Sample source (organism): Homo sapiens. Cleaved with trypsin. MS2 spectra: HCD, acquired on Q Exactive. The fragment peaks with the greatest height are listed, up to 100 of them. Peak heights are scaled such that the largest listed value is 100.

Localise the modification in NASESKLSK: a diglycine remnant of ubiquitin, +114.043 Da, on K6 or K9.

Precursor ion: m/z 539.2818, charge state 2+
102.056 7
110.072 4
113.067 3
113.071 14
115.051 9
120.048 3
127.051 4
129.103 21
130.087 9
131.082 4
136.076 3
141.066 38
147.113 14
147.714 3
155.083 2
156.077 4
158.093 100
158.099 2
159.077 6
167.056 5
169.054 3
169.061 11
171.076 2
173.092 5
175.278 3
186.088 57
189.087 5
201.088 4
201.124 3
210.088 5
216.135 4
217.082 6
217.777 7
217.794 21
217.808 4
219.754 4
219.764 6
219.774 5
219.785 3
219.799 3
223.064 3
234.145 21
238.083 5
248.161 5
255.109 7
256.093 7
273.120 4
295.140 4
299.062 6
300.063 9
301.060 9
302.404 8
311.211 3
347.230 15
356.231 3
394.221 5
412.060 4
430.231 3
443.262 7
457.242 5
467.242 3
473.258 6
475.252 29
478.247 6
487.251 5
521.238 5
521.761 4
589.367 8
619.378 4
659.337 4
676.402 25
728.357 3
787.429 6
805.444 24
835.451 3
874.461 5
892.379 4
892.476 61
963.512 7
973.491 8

With the modification at K6, the peptide reads NASESK(gg)LSK. The modification must be on K6, not on K9, to fit y1 at 147.113, y2 at 234.145 and y3 at 347.230.

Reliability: 99%
Peak annotations: imm(E) = 102.06; y1-H2O = 129.10; y1-NH3 = 130.09; internal AS-CO = 131.08; internal AS-H2O = 141.07; y1 = 147.11; a2 = 158.09; internal AS = 159.08; b2-NH3 = 169.06; b2 = 186.09; internal SE-CO = 189.09; internal LS = 201.12; y2-H2O = 216.14; internal SE = 217.08; y2 = 234.15; b3-H2O = 255.11; b3-NH3 = 256.09; b3 = 273.12; y3 = 347.23; internal K(gg)L = 356.23; y6-H2O++ = 394.22; internal SK(gg)L = 443.26; y8-H2O++ = 473.26; y4 = 589.37; y5 = 676.40; y6-H2O = 787.43; y6 = 805.44; y7-H2O = 874.46; y7 = 892.48; y8 = 963.51